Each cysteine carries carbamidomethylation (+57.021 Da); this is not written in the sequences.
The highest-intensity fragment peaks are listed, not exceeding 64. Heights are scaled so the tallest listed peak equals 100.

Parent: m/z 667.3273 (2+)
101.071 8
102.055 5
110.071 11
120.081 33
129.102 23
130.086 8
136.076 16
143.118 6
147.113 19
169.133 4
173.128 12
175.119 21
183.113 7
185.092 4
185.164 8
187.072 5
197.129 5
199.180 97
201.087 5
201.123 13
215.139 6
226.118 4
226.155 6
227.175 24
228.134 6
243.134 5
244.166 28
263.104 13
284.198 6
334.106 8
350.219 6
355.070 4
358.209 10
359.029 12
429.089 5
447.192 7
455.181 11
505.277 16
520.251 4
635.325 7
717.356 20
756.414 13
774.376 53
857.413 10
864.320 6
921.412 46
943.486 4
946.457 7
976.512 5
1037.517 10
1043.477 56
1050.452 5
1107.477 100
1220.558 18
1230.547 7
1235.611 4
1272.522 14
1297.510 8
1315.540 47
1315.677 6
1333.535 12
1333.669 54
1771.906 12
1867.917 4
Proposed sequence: LIGEM[+15.9949]GPDFNPK
Confidence in the match: 99%
Modifications: oxidation on M5
Chemical formula: C59H92N14O19S
Theoretical neutral mass: 1332.6384 Da
Precursor mass error: +1.2 ppm
Backbone bonds with an ion: 10 of 11
Order taken from the database: P7-D8
Peaks accounted for:
mz,ion
1107.48,y10
199.18,a2
1043.48,y10-CH4SO
774.38,y7
921.41,y8
120.08,F immonium
244.17,y2
227.18,b2
129.10,y1-H2O
717.36,y6
147.11,y1
1220.56,y11
505.28,y4
263.10,int DF
857.41,y8-CH4SO
358.21,y3
130.09,y1-NH3
334.11,int GEM[+15.9949]
635.33,parent-CH4SO^2
447.19,int IGEM[+15.9949]
284.20,b3
226.16,y2-H2O
187.07,int GE
102.06,E immonium
1050.45,y9

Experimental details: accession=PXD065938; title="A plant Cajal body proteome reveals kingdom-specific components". Taxonomy: Nicotiana benthamiana. Sample details: material: leaf nuclear fractions and isolated Cajal bodies; extract: fluorescence-activated sorted nuclei and particles, crosslink reversed; method: label-free, Orbitrap Exploris 480, top20 HCD; pooled peak list. Digested with trypsin. Fragment peaks have been charge-reduced to 1+ wherever their charge could be determined.